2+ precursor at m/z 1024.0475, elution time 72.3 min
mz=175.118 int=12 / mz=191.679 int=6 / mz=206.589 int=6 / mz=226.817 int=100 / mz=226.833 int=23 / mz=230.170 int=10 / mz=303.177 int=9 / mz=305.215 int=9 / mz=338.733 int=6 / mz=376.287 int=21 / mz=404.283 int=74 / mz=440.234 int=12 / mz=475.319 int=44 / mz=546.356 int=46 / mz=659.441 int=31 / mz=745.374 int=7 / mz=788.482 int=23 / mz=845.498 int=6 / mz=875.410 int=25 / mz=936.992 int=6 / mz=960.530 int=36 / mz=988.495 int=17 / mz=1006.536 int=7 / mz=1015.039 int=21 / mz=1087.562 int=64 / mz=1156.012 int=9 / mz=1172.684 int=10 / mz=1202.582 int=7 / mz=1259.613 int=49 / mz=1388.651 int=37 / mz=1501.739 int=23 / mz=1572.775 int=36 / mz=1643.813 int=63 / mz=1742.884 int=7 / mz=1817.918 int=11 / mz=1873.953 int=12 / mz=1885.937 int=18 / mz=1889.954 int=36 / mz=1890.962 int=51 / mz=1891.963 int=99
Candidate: [TMTpro]-VAALEGDVLGSYQHGAR (0.99)
Elemental formula: C83[13C]7H144N24[15N]2O28
Monoisotopic mass: 2046.0819 Da
Precursor error: -0.7 ppm
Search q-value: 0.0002
Residues whose order the peaks leave open: G10-Q13, G15-A16
Peak annotations:
mz=175.118 int=12 <y1> / mz=191.679 int=6 <?> / mz=206.589 int=6 <?> / mz=226.817 int=100 <?> / mz=226.833 int=23 <?> / mz=230.170 int=10 <?> / mz=303.177 int=9 <y3> / mz=305.215 int=9 <cleaved tag> / mz=338.733 int=6 <?> / mz=376.287 int=21 <a1> / mz=404.283 int=74 <b1> / mz=440.234 int=12 <y4> / mz=475.319 int=44 <b2> / mz=546.356 int=46 <b3> / mz=659.441 int=31 <b4> / mz=745.374 int=7 <?> / mz=788.482 int=23 <b5> / mz=845.498 int=6 <b6> / mz=875.410 int=25 <y8> / mz=936.992 int=6 <b16(2+)> / mz=960.530 int=36 <b7> / mz=988.495 int=17 <y9> / mz=1006.536 int=7 <?> / mz=1015.039 int=21 <prec-18(2+)> / mz=1087.562 int=64 <y10> / mz=1156.012 int=9 <?> / mz=1172.684 int=10 <b9> / mz=1202.582 int=7 <y11> / mz=1259.613 int=49 <y12> / mz=1388.651 int=37 <y13> / mz=1501.739 int=23 <y14> / mz=1572.775 int=36 <y15> / mz=1643.813 int=63 <y16> / mz=1742.884 int=7 <?> / mz=1817.918 int=11 <?> / mz=1873.953 int=12 <?> / mz=1885.937 int=18 <?> / mz=1889.954 int=36 <?> / mz=1890.962 int=51 <?> / mz=1891.963 int=99 <?>

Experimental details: Protease used: trypsin. These spectra were measured on Orbitrap Fusion Lumos.